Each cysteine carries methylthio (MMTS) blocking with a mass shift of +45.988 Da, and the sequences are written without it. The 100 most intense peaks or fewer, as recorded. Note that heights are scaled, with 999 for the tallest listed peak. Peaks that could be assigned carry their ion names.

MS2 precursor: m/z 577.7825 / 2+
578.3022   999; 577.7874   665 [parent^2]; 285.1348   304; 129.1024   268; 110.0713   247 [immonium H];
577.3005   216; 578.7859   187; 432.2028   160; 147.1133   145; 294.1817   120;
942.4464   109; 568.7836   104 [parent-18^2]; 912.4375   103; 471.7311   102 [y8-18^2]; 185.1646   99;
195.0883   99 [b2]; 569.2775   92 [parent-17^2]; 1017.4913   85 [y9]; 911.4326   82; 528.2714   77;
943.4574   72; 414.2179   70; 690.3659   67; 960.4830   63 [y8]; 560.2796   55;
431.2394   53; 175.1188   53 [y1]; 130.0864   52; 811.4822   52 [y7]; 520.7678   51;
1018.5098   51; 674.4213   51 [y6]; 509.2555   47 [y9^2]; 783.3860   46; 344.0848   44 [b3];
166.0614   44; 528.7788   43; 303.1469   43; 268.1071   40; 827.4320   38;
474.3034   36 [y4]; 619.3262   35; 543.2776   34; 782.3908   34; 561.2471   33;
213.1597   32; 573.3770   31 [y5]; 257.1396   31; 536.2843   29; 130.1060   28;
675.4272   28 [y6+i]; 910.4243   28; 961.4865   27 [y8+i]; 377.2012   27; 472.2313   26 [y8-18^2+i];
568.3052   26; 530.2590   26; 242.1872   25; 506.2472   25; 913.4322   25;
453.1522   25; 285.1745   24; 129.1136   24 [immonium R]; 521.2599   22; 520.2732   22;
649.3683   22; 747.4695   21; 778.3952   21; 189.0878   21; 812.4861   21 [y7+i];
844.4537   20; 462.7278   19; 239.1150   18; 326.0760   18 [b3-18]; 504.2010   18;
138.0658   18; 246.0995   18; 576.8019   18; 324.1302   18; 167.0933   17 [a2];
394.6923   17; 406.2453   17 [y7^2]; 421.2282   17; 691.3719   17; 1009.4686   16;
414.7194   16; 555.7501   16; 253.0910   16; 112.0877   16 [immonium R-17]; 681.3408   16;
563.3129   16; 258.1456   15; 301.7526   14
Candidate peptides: {"HGCHTVIVSR": "99%"}
PTMs: only the fixed ones; Formula: C47H79N17O13S2; Theoretical neutral mass: 1153.5485 Da; Error: +1.7 ppm; Observed mass: 1153.550 Da
Apparently also in the isolation window: VIDHAIETEK, 2+, precursor 577.81. Ions: y1 147.11, b2 213.16, y3 377.20, y4 506.25, b5 536.28, b6 649.37, y6 690.37, y7 827.43

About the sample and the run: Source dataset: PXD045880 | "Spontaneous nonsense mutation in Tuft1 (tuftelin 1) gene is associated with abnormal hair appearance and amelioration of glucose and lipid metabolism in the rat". Species sampled: Rattus norvegicus. Conditions of this sample: strain: BXH6 recombinant inbred; material: liver; genotype: Tuft1 nonsense mutant. enzyme=trypsin. Which instrument and fragmentation? Orbitrap Exploris 480 and HCD.